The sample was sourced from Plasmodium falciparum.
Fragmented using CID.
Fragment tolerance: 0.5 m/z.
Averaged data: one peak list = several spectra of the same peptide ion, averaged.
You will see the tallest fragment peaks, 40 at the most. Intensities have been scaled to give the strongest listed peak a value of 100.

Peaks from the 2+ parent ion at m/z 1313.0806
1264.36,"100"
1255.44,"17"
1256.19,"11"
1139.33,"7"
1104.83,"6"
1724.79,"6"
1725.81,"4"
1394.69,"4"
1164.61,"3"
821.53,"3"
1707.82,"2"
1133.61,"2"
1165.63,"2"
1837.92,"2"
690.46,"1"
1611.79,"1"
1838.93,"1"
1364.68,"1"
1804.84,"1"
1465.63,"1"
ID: SYS[Phospho]KELINTDMVNNDNQFGDLK
Posterior probability: 55%
Other candidates: S[Phospho]YSKELINTDMVNNDNQFGDLK (prob. 35%)
The peaks do not settle the modification site.
Marked peaks for the leading candidate:
690.46	b6-H3PO4
821.53	y7
1104.83	y19++
1133.61	b10-H3PO4
1139.33	y20-H3PO4++
1164.61	y10
1165.63	y10 iso1
1264.36	precursor-H3PO4++
1394.69	y12
1707.82	y15-NH3
1724.79	y15
1725.81	y15 iso1
1804.84	b15
1837.92	y16
1838.93	y16 iso1